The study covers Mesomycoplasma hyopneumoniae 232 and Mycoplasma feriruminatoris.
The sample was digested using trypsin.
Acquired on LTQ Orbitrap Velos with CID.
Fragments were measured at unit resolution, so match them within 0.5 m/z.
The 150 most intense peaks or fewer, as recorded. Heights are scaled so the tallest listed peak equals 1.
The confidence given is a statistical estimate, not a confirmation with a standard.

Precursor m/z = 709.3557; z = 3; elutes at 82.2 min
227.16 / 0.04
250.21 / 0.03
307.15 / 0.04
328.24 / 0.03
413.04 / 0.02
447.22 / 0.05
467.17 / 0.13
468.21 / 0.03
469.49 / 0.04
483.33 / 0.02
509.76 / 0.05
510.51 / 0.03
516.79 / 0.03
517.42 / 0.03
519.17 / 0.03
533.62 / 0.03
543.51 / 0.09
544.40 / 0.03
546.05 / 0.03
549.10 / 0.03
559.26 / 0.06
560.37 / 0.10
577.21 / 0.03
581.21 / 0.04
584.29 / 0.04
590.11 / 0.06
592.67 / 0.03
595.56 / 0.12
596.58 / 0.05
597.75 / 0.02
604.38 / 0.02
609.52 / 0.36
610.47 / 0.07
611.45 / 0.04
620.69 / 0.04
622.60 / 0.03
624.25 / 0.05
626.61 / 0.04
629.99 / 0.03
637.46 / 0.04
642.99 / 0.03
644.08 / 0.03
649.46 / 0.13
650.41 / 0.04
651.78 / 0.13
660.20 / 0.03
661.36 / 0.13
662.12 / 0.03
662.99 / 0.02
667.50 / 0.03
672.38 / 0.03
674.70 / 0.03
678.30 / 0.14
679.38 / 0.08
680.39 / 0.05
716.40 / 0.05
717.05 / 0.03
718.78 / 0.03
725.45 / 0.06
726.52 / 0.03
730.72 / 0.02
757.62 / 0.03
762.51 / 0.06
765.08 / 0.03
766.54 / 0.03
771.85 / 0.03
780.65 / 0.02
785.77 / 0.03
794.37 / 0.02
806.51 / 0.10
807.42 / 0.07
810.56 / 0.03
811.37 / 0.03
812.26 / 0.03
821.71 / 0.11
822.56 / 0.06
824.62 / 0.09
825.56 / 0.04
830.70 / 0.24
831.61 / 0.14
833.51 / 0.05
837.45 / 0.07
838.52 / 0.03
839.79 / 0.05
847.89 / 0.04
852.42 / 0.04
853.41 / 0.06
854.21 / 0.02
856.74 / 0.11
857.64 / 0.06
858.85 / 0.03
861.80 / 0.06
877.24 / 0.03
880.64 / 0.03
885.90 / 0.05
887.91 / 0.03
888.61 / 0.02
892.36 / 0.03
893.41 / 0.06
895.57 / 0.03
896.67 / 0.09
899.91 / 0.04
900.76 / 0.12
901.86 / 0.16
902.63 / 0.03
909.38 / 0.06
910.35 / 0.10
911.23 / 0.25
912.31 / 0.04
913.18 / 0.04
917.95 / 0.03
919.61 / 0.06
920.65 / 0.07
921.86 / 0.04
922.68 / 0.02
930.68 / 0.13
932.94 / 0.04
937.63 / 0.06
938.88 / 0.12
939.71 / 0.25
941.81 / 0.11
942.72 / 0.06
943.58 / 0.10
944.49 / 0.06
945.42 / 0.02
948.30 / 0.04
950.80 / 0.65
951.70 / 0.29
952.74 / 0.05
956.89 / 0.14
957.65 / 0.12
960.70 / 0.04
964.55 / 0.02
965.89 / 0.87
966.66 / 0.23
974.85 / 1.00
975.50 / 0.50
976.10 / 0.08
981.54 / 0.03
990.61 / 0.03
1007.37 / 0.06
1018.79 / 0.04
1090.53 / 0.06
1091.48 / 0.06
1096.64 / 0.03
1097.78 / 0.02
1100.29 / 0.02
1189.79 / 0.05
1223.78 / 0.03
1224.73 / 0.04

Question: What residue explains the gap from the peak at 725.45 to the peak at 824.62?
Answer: A difference of 99.17 is observed; it matches valine (V), residue mass 99.07.

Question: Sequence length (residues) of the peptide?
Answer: Peptide length = 19 residues.

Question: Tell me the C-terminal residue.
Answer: C (cysteine).

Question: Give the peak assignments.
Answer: y3 +GAC[Carbamidomethyl] (307.15) | y4 +C[Carbamidomethyl] (467.17) | y5 +N (581.21) | y6 +P (678.30) | y8 +HQ (943.58) | y10 2+ +VF (595.56) | y11 2+ +I (651.78) | y15 2+ (856.74) | y17 2+ +TS (950.80) | b2 +IL (227.16) | b3 +T (328.24) | b7 (725.45) | b8 +V (824.62) | b9 +I (937.63) | b15 2+ (830.70) | b16 2+ +C[Carbamidomethyl] (910.35) | b17 2+ +G (938.88) | b18 2+ +A (974.85) | b15-H2O 2+ (821.71) | b12 2+ or y6-NH3 (661.36) | b8-H2O or y7 (806.51) | b18-H2O 2+ or b18-NH3 2+ (965.89) | y4 iso1 (468.21) | y6 iso1 (679.38) | b7 iso1 (726.52) | b8 iso1 (825.56) | y8 iso1 (944.49)

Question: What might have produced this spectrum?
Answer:
1. ILTSPNVVIVFHQPNC[Carbamidomethyl]GAC[Carbamidomethyl] | confident

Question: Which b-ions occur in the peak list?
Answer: b2, b3, b7, b8, b9, b15, b16, b17 and b18.

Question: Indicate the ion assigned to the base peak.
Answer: The peak at m/z 974.85 is the ion b18 2+, which here means the first 18 residues (ILTSPNVVIVFHQPNCGA), charge 2+.

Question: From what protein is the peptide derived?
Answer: Thioredoxin (trxA, Q600Q8, Mesomycoplasma hyopneumoniae), residues 16 to 34.

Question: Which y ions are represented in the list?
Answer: y3, y4, y5, y6, y8, y10, y11, y15 and y17.